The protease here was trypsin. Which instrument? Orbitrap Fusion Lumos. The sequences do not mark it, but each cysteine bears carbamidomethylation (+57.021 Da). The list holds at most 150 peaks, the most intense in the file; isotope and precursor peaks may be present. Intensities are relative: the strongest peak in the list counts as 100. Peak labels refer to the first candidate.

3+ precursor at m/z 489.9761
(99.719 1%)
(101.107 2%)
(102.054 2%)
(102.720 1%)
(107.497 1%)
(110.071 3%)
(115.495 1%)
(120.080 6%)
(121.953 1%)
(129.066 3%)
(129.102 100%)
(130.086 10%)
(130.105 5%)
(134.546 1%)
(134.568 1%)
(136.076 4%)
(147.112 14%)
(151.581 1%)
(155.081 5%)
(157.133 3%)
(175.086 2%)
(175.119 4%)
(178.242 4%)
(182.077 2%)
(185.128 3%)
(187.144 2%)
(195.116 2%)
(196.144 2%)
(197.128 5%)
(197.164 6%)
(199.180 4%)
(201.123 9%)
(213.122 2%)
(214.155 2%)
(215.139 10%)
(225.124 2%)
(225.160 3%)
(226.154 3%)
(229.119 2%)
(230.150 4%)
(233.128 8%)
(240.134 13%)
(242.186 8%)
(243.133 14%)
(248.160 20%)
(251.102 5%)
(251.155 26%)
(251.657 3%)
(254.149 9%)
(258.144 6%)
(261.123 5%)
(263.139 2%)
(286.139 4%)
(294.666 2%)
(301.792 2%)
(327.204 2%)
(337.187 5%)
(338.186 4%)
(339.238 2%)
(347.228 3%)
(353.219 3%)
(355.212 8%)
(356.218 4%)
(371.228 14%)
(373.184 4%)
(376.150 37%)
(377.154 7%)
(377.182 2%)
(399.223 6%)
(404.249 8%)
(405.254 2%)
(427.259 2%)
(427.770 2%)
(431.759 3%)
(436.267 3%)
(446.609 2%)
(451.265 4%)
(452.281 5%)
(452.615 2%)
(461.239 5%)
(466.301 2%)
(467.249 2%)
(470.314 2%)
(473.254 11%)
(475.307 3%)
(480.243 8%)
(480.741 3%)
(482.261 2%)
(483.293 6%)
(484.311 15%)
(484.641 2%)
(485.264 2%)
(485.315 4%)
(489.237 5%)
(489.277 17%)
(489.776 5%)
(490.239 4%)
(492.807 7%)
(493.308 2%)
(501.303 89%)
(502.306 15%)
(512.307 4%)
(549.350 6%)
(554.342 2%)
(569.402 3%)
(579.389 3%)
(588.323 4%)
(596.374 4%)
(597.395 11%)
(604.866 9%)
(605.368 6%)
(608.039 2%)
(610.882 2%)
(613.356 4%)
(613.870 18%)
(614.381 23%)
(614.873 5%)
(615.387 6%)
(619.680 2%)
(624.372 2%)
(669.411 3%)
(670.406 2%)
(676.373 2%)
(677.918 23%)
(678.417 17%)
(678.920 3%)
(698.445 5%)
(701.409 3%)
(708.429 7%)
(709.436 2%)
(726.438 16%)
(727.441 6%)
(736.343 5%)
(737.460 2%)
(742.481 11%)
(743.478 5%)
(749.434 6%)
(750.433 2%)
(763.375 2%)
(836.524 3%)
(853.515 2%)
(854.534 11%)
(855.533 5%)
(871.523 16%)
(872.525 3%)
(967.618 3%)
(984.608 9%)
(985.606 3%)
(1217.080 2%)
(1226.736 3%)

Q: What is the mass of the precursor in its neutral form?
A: Taking the proton mass 1.00728 off the m/z and then multiplying by 3 gives 1466.906 Da.

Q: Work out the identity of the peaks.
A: 147.112 is y1 +K, 248.160 is y2 +T, 347.228 is y3 +V, 404.249 is y4 +G, 501.303 is y5 +P, 251.155 is y5++, 614.381 is y6 +L, 742.481 is y7 +K, 871.523 is y8 +E, 436.267 is y8++, 984.608 is y9 +I, 492.807 is y9++, 549.350 is y10++ +L, 1226.736 is y11 +E, 613.870 is y11++, 677.918 is y12++ +K, 452.281 is y12+++, 242.186 is b2 +LK, 371.228 is b3 +E, 484.311 is b4 +L, 597.395 is b5 +I, 726.438 is b6 +E, 854.534 is b7 +K, 427.770 is b7++, 967.618 is b8 +L, 610.882 is b11++ +PGV, 129.102 is y1-H2O, 130.086 is y1-NH3, 230.150 is y2-H2O, 483.293 is y5-H2O, 596.374 is y6-H2O, 853.515 is y8-H2O, 427.259 is y8-H2O++, 604.866 is y11-H2O++, 669.411 is y12-NH3++, 225.160 is b2-NH3, 353.219 is b3-H2O, 466.301 is b4-H2O, 579.389 is b5-H2O, 708.429 is b6-H2O, 355.212 is b6-NH3++, 836.524 is b7-H2O, 475.307 is b8-H2O++, 569.402 is a5, 698.445 is a6, 155.081 is int. PG, 201.123 is int. VT, 215.139 is int. EL-CO, 225.124 is int. EL-H2O, 240.134 is int. KE-H2O, 243.133 is int. EL, 254.149 is int. PGV, 258.144 is int. KE, 339.238 is int. KLP, 356.218 is int. ELI, 485.264 is int. ELIE, 101.107 is imm. K, 102.054 is imm. E, 130.105 is y1-H2O M+1, 251.657 is y5++ M+1, 405.254 is y4 M+1, 452.615 is y12+++ M+1, 485.315 is b4 M+1, 493.308 is y9++ M+1, 502.306 is y5 M+1, 605.368 is y11-H2O++ M+1, 615.387 is y6 M+1, 678.417 is y12++ M+1, 678.920 is y12++ M+2, 709.436 is b6-H2O M+1, 727.441 is b6 M+1, 743.478 is y7 M+1, 855.533 is b7 M+1, 872.525 is y8 M+1, 985.606 is y9 M+1

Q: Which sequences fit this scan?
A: LKELIEKLPGVTK
Chance of being right: 99%